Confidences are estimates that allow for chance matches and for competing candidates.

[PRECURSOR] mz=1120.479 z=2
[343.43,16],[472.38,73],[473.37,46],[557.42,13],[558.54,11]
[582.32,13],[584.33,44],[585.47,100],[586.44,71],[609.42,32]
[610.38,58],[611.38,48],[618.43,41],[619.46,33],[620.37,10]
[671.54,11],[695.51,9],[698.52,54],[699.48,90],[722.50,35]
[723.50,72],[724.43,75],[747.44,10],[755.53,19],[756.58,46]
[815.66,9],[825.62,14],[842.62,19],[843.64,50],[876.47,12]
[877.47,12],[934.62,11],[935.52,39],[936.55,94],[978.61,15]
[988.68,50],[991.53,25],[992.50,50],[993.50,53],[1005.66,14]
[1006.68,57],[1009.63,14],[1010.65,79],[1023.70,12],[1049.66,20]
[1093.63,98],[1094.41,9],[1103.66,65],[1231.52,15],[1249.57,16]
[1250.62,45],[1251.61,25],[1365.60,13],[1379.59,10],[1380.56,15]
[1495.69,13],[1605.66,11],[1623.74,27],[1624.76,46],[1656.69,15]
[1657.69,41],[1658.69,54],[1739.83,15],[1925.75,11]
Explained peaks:
| m/z | ion |
|---|---|
| 584.33 | y4 |
| 699.48 | y5 +D |
| 991.53 | y7 +EY |
| 747.44 | b4 |
| 876.47 | b5 +E |
| 1005.66 | b6 +E |
| 1249.57 | b8 +ED |
| 1656.69 | b11 +EYD |
| 1605.66 | y12-NH3 |
| 1231.52 | b8-H2O |
| 618.43 | b3 or y9^2+ |
Matches:
- (tmt)-SWDEEEEDEYDYFVR, high, 90%
Chemical formula: C97[13C]4H135N20[15N]O37; Calculated monoisotopic mass: 2238.9432 Da; Matched intensity: 13%; From protein: SHC SH2 domain-binding protein 1 (SHCBP1, Q8NEM2); Neutral mass: 2238.943 Da; Residues the ladder does not order: S1-E4, E7-D8, E9-Y10, Y12-R15

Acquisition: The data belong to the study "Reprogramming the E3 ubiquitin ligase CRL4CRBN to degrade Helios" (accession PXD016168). The origin of the sample is Homo sapiens. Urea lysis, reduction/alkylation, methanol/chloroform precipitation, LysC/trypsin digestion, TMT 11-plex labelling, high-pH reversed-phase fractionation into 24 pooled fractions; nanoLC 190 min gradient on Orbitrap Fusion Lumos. Conditions of this sample: run type: fraction series; strain: Jurkat; material: cells; health: T-cell acute lymphoblastic leukemia cell line; time: 4 hours; tmt channels: vehicle (DMSO) x3, ALV1 1 µM, ALV2 1 µM; fraction: 21. The sample was digested using trypsin. Acquisition details: instrument Orbitrap Fusion Lumos, fragmentation CID. MS2 resolution: low (0.5 m/z tolerance).